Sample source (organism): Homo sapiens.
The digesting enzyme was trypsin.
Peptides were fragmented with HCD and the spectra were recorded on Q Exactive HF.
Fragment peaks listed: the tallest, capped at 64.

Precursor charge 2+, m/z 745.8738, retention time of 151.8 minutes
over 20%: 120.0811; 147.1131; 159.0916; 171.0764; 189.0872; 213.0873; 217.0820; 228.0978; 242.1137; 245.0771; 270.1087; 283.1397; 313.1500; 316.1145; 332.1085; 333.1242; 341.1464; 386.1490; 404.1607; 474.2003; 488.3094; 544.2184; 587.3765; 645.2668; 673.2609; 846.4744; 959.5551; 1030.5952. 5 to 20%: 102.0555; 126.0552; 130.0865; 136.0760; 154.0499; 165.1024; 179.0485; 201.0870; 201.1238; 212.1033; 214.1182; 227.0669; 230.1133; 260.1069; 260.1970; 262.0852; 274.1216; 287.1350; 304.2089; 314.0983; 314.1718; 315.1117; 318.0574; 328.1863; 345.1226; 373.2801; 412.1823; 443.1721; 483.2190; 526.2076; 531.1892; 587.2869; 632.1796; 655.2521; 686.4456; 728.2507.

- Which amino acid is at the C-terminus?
  Lysine, K.

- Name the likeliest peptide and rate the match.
  SEDEALC(cam)VVDLLK - 99%

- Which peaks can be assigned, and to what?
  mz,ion
102.06,Imm-E
130.09,y1-NH3
147.11,y1
189.09,a2
217.08,b2
260.20,y2
314.10,b3-H2O
314.17,internal-EAL
316.11,internal-DEA
328.19,internal-VDL
332.11,b3
373.28,y3
474.20,internal-EALC(cam)
488.31,y4
587.38,y5
645.27,b6
686.45,y6
846.47,y7
959.56,y8
1030.60,y9

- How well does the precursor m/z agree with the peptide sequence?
  The deviation from the calculated m/z of 745.8740 is -0.2 ppm.

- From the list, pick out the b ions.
  b2, b3 and b6.

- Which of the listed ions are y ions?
  y1, y2, y3, y4, y5, y6, y7, y8 and y9.